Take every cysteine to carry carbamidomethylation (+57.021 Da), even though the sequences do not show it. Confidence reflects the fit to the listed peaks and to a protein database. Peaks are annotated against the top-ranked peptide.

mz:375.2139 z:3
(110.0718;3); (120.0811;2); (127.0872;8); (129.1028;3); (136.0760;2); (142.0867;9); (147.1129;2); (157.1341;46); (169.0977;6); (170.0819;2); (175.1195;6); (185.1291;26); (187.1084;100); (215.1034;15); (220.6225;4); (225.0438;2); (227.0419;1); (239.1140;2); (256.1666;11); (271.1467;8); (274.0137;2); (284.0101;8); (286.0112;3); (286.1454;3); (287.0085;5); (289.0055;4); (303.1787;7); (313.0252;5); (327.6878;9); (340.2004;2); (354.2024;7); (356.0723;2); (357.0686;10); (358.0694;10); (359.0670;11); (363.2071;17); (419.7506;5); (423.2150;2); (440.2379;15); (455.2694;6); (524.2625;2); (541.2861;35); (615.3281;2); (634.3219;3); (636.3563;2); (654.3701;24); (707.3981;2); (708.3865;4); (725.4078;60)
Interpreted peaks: 175.1195: y1; 303.1787: y2; 440.2379: y3; 220.6225: y3(2+); 541.2861: y4; 271.1467: y4(2+); 654.3701: y5; 327.6878: y5(2+); 725.4078: y6; 363.2071: y6(2+); 419.7506: y7(2+); 455.2694: y8(2+); 215.1034: b2; 423.2150: y3-17; 524.2625: y4-17; 636.3563: y5-18; 707.3981: y6-18; 708.3865: y6-17; 354.2024: y6-18(2+); 187.1084: a2; 157.1341: internal-AI-28; 185.1291: internal-AI; 239.1140: internal-TH; 256.1666: internal-AIA; 110.0718: Imm-H
Top candidate: N[Deamidated]VAIALTHQR 0.99
Modifications: deamidation on N1
Molecular formula: C48H82N16O15
Calculated mass: 1122.6146 Da
Mass error: +4.7 ppm
Intensity explained: 80%
Source protein: Potassium/sodium hyperpolarization-activated cyclic nucleotide-gated channel 3 (HCN3, Q9P1Z3)
Residues the ladder does not order: N1-V2

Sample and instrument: The material is from Homo sapiens. The data were collected using HCD fragmentation.